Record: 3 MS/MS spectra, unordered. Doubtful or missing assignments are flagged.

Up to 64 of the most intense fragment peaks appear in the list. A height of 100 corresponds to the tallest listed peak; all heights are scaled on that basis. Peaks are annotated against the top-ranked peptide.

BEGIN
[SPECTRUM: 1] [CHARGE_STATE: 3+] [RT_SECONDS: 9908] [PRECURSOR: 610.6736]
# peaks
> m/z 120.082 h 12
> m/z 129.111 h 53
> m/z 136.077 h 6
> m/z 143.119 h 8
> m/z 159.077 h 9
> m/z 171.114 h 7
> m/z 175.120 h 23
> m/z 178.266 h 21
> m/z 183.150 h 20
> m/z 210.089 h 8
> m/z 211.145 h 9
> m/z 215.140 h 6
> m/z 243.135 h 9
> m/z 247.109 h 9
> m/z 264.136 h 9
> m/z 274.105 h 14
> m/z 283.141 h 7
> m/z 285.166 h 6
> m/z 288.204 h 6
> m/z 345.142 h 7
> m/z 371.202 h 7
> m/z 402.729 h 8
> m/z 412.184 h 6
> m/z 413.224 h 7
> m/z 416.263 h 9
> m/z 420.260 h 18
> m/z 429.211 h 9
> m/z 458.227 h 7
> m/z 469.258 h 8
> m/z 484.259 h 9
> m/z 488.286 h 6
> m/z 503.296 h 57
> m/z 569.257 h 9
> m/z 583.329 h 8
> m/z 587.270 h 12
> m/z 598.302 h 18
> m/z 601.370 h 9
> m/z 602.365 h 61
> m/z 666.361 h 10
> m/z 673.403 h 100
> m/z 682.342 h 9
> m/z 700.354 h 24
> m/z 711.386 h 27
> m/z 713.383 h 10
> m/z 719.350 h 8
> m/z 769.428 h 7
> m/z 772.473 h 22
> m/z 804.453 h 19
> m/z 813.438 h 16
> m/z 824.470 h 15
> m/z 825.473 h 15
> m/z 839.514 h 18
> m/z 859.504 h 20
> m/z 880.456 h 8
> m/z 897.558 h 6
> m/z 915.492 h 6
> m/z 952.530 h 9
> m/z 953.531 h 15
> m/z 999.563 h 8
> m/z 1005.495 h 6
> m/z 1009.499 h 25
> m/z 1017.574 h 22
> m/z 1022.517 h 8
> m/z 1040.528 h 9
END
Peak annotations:
y1 +R	175.12
y2 +L	288.20
y3 +Q	416.26
y4 +S	503.30
y5 +V	602.37
y6 +A	673.40
y7 +V	772.47
y8 +S	859.50
y10 +GT	1017.57
b2 +TG	159.08
b3 +D	274.11
b4 +A	345.14
b5 +L	458.23
b6 +E	587.27
b7 +L	700.35
b8 +I	813.44
y10-H2O	999.56
b6-H2O	569.26
b7-H2O	682.34
b11-H2O	1040.53
int(IG-CO)	143.12
int(IG)	171.11
int(LE-CO)	215.14
int(LE)	243.14
Top hit: TGDALELIGTSVAVSQLR
Confidence: 99%
Also possible: -

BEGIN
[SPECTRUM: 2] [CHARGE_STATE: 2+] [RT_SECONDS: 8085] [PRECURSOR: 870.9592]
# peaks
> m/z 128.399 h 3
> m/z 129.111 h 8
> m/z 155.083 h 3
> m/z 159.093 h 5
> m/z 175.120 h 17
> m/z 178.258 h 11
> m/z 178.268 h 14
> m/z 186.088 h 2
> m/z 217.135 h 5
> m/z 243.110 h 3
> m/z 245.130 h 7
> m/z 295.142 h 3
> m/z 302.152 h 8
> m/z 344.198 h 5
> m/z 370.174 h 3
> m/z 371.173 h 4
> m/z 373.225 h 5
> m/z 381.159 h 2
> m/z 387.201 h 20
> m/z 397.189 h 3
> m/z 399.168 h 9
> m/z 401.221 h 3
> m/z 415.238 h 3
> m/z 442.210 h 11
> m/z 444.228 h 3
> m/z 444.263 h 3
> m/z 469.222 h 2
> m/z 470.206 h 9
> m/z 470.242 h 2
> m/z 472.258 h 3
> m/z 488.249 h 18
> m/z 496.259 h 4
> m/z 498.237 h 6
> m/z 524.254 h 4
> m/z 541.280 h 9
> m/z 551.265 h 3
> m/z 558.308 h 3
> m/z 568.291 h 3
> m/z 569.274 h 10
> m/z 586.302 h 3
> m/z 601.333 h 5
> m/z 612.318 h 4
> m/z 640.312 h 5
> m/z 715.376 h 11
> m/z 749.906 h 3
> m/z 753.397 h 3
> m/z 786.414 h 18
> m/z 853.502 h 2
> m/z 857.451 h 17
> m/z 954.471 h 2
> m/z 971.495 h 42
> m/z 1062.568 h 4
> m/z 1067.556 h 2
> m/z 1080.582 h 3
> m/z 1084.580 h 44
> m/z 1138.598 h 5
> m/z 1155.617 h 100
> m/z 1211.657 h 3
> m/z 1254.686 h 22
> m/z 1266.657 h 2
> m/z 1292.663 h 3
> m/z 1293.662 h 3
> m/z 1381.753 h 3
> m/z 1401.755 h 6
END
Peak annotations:
y1 +R	175.12
y3 +PD	387.20
y4 +T	488.25
y5 +I	601.33
y6 +N	715.38
y7 +A	786.41
y8 +A	857.45
y9 +N	971.50
y10 +L	1084.58
y11 +A	1155.62
y12 +V	1254.69
y13 +F	1401.76
y14^2+ +P	749.91
b2 +AN	186.09
b3 +G	243.11
b6 +PFV	586.30
y3-NH3	370.17
y4-H2O	470.24
y9-NH3	954.47
y10-NH3	1067.56
y11-NH3	1138.60
b5-H2O	469.22
b5-NH3	470.21
b6-H2O	568.29
b6-NH3	569.27
b7-NH3	640.31
b8-NH3	753.40
a6	558.31
int(GP)	155.08
int(PF-CO)	217.14
int(PF)	245.13
int(GPF)	302.15
int(PFV)	344.20
int(GPFV)	401.22
int(PFVA)	415.24
Top hit: ANGPFVALNAANITPDR
Confidence: 50%
Also possible: ANGPFVAINAANITPDR, 50%
The sequence fits with Ile and with Leu.

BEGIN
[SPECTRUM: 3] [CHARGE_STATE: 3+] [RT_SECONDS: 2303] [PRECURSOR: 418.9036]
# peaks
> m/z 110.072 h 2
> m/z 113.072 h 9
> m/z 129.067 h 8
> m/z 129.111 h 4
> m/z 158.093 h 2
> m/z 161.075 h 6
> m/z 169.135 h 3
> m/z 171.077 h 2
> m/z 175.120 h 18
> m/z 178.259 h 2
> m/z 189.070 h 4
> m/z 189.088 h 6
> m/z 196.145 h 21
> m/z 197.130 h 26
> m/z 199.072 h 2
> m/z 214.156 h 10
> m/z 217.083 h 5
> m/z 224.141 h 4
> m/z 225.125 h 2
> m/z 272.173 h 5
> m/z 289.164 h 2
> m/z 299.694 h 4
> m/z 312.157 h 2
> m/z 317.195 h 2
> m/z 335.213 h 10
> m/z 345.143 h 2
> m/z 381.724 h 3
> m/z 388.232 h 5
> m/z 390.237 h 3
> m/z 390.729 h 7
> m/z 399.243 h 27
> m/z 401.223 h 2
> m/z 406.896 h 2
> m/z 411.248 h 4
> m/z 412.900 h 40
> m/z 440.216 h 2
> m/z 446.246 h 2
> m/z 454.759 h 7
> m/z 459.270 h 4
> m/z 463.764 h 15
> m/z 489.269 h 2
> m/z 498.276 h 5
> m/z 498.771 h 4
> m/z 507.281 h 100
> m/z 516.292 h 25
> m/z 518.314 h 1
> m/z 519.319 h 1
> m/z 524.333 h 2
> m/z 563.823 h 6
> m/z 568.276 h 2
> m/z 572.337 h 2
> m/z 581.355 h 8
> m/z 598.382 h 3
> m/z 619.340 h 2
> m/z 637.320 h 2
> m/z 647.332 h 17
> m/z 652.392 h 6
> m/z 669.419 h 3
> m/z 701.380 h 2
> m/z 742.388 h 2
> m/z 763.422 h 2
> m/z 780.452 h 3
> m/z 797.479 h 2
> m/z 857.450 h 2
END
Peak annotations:
y1 +R	175.12
y2 +P	272.17
y5 +GIR	598.38
y5^2+	299.69
y6 +A	669.42
y6^2+	335.21
y7 +Q	797.48
y7^2+	399.24
y8^2+ +E	463.76
y9^2+ +S	507.28
y10^2+ +I	563.82
y1-NH3	158.09
y3-NH3	411.25
y4-NH3	524.33
y5-NH3	581.36
y6-NH3	652.39
y7-NH3	780.45
y7-NH3^2+	390.73
y8-H2O^2+	454.76
y9-H2O^2+	498.28
y9-NH3^2+	498.77
b2-H2O	224.14
b2-NH3	225.13
b3-NH3	312.16
b4-H2O	440.22
b5-H2O	568.28
a2	214.16
p-H2O^3+	412.90
int(AG)	129.07
int(SE-CO)	189.09
int(SE-H2O)	199.07
int(SE)	217.08
int(SEQ)	345.14
Top hit: QISEQAGIRPR
Confidence: 99%
Also possible: -

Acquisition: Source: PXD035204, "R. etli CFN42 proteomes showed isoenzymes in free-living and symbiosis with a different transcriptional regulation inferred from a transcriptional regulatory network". This sample is of Rhizobium etli CFN 42 origin. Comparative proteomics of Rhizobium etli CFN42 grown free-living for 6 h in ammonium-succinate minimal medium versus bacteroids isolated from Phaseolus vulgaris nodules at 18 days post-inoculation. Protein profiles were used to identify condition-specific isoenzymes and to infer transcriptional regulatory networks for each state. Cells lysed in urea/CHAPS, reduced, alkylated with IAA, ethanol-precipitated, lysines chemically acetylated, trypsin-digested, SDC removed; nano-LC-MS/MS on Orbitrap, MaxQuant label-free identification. Sample details: strain: CFN42; material: bacteroids from root nodules; setting: symbiosis with Phaseolus vulgaris; time: 18 days post-inoculation. Peptides were generated by digestion with trypsin. Setup: LTQ, HCD.